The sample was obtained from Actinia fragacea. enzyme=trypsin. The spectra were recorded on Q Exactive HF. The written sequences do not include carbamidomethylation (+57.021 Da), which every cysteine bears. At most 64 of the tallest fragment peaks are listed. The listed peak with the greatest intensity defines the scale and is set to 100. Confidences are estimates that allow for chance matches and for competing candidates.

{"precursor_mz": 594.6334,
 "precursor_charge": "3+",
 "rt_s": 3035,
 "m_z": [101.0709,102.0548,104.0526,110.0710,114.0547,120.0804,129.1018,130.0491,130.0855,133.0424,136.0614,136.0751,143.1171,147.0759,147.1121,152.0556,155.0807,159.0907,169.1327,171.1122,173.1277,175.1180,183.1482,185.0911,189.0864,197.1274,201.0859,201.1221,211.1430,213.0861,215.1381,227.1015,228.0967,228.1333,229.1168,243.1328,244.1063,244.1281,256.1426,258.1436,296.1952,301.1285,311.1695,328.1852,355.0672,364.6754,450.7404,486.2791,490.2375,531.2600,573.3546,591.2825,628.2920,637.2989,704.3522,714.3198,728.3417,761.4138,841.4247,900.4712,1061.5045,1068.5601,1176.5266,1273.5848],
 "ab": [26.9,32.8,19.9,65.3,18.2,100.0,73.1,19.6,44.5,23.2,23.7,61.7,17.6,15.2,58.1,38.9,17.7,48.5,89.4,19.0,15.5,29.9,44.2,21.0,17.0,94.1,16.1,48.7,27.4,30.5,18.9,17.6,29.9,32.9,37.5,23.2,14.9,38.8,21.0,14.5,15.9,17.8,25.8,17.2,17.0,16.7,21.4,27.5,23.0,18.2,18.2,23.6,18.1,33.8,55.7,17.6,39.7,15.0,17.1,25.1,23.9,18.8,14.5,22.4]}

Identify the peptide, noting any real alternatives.
VPVVNPDGYIHTWER (confidence 0.90)

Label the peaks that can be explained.
* 175.12 = y1 +R
* 490.24 = y3 +WE
* 591.28 = y4 +T
* 728.34 = y5 +H
* 364.68 = y5 2+
* 841.42 = y6 +I
* 1061.50 = y8 +GY
* 531.26 = y8 2+
* 1176.53 = y9 +D
* 1273.58 = y10 +P
* 637.30 = y10 2+
* 197.13 = b2 +VP
* 296.20 = b3 +V
* 628.29 = y10-H2O 2+
* 704.35 = b7-NH3
* 169.13 = a2
* 311.17 = VNP internal
* 102.05 = imm(E)
* 110.07 = imm(H)
* 136.08 = imm(Y)
* 159.09 = imm(W)

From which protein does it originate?
Carboxypeptidase B-like (LOC116293345, A0A6P8HJR5, Actinia tenebrosa), residues 213 to 227.